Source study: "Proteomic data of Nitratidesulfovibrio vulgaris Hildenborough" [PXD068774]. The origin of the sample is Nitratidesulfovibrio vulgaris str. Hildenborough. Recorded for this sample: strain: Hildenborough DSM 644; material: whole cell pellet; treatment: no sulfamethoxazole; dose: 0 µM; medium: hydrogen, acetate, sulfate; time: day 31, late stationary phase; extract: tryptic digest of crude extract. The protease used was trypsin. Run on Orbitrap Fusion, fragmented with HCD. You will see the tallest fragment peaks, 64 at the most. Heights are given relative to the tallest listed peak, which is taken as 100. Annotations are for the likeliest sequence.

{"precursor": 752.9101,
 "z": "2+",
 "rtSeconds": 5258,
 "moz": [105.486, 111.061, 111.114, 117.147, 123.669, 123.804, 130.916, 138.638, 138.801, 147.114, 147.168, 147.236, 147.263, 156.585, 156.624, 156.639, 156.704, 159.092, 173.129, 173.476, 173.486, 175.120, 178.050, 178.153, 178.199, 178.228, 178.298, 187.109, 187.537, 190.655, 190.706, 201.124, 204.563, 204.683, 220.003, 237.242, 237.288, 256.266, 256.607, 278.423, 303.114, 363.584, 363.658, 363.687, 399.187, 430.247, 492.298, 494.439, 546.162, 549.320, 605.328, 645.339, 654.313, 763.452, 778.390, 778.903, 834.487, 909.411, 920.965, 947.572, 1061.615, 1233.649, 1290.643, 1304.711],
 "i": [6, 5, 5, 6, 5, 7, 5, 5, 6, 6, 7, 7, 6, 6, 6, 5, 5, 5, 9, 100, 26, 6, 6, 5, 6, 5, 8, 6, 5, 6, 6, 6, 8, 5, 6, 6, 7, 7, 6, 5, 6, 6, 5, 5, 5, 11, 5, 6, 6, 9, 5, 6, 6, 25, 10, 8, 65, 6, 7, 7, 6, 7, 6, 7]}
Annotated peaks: {"834.487": "y8", "763.452": "y7", "549.320": "y5", "173.129": "a2", "947.572": "y9", "1304.711": "y13", "654.313": "b7-NH3", "201.124": "b2", "1061.615": "y10", "175.120": "y1", "492.298": "y4"}
Likeliest peptide: VTADGNIATLGGFLR
Confidence in the match: 99%
PTMs: none | Chemical formula: C66H109N19O21 | Monoisotopic mass: 1503.8045 Da | Explained intensity: 26% | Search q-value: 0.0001 | Source protein: Uncharacterized protein (DVU_2747, Q727V7) | Organism: Nitratidesulfovibrio vulgaris | Stretches of unproven order: V1-T2, A3-G5, T9-L10, G12-L14